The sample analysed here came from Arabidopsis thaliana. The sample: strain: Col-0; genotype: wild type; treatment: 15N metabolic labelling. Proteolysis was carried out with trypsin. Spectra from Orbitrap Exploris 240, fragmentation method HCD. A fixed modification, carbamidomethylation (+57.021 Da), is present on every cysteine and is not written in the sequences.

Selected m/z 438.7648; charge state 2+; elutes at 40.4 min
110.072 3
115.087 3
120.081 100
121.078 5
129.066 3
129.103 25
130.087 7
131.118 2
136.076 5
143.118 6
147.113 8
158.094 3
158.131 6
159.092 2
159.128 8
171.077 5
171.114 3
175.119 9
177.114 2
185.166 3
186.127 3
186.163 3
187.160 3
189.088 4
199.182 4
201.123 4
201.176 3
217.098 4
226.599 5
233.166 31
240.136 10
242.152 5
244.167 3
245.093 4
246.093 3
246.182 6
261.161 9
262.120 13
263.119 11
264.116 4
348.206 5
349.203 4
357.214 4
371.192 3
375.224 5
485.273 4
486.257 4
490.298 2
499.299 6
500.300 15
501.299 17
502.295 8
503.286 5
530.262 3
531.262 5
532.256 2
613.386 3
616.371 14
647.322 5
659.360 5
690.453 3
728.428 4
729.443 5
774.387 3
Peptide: FLLQEKV (firm, 98%)
Mods: none; Explained intensity: 43%; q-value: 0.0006; Protein match: ATP synthase subunit alpha, chloroplastic (atpA, P56757); Residues: 501-507; Taxon: Arabidopsis thaliana; Observed mass: 875.515 Da
Ion assignments:
246.18	y2
375.22	y3
503.29	y4
616.37	y5
729.44	y6
261.16	b2
502.30	b4
357.21	y3-H2O
486.26	y4-NH3
485.27	b4-NH3
233.17	a2
242.15	internal LQ
371.19	internal LQE
120.08	imm(F)